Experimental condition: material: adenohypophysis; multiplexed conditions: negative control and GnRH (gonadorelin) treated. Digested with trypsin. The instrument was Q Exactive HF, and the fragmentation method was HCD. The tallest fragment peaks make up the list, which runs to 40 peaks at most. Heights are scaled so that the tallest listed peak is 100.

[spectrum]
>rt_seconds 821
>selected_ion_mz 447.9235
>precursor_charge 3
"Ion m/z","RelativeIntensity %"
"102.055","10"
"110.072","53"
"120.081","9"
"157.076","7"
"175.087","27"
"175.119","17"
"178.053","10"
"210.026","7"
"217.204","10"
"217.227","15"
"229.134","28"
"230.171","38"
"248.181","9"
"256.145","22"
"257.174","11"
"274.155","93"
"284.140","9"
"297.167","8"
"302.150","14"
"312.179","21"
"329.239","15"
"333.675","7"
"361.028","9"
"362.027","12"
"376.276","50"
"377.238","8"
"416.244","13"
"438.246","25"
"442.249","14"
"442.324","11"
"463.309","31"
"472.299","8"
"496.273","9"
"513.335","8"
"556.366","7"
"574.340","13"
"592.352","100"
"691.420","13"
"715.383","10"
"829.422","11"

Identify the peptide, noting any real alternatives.
  (+229.16)-LEENNHK(+229.16): probable

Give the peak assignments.
102.055  imm(E)
110.072  imm(H)
230.171  cleaved tag
257.174  y2++
376.276  y1
442.249  p-NH3+++
472.299  b2
513.335  y2
715.383  b4
829.422  b5

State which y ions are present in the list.
y1 and y2.

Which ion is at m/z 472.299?
m/z 472.299, ion b2, the first 2 residues (LE), charge 1+.